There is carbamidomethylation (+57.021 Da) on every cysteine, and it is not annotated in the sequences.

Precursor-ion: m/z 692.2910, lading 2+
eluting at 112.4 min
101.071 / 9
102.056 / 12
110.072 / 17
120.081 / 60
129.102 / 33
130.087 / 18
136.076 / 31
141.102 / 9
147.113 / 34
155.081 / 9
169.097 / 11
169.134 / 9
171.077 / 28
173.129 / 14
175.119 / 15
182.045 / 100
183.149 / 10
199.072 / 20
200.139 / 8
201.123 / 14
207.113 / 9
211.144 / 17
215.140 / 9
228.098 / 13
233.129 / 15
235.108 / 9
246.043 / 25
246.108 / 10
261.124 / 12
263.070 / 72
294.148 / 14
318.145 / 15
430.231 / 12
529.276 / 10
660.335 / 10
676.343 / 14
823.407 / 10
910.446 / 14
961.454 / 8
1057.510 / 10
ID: DM[+15.9949]FSFFNNAM[+15.9949]K 90%
Bonds covered: 3 of 10
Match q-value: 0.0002
Source protein: glucuronosyltransferase (ugt-29, H2L0C9)
Residues the ladder does not order: D1-M2, F3-A9
Ion assignments: immonium F (120.08), y1-H2O (129.10), y1-NH3 (130.09), y1 (147.11), b2-CH4SO (199.07), b2 (263.07), y2 (294.15), y5-CH4SO (529.28), y6-CH4SO (676.34), y7-CH4SO (823.41), y8-CH4SO (910.45), y9-CH4SO (1057.51)

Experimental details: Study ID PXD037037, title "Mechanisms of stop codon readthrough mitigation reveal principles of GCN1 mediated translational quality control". The study covers Caenorhabditis elegans and Homo sapiens. The peptides result from digestion with trypsin. For these measurements the instrument was Q Exactive HF and fragmentation was done by HCD.